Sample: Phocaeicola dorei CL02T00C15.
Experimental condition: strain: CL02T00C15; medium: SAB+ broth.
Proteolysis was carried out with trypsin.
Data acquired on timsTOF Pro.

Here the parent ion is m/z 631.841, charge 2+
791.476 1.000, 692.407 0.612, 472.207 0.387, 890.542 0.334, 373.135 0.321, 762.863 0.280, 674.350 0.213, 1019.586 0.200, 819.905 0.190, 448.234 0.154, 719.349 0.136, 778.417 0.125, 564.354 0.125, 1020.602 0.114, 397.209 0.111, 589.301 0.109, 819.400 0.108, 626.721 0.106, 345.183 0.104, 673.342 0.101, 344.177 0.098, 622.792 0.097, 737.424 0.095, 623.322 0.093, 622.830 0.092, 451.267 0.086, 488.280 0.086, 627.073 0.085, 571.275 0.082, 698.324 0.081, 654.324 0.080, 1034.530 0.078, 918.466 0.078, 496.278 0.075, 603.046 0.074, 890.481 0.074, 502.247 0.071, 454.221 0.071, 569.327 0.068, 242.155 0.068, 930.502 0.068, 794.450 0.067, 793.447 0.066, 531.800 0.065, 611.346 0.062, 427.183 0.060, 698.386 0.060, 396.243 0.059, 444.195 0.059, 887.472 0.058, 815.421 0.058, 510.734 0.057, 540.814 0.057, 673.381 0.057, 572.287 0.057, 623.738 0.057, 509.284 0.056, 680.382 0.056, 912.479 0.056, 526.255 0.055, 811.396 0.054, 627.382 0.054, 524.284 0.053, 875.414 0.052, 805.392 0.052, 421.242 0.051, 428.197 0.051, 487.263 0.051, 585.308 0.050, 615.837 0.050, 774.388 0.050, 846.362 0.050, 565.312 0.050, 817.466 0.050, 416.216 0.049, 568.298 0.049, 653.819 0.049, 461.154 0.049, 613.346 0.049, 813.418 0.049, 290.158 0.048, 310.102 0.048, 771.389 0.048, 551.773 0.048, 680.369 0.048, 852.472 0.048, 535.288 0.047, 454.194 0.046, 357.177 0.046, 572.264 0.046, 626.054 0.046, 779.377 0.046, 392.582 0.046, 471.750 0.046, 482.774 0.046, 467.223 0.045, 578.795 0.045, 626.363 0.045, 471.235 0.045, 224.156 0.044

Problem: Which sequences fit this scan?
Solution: DGAEVVQLYIR - confident

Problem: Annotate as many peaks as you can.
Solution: 791.476 is y6 | 692.407 is y5 | 472.207 is b5 | 890.542 is y7 | 373.135 is b4 | 1019.586 is y8 | 564.354 is y4 | 623.322 is precursor-17^2 | 622.830 is precursor-18^2 | 451.267 is y3 | 571.275 is b6 | 396.243 is y6^2 | 565.312 is y10-18^2 | 454.194 is b5-18 | 357.177 is internal GAEV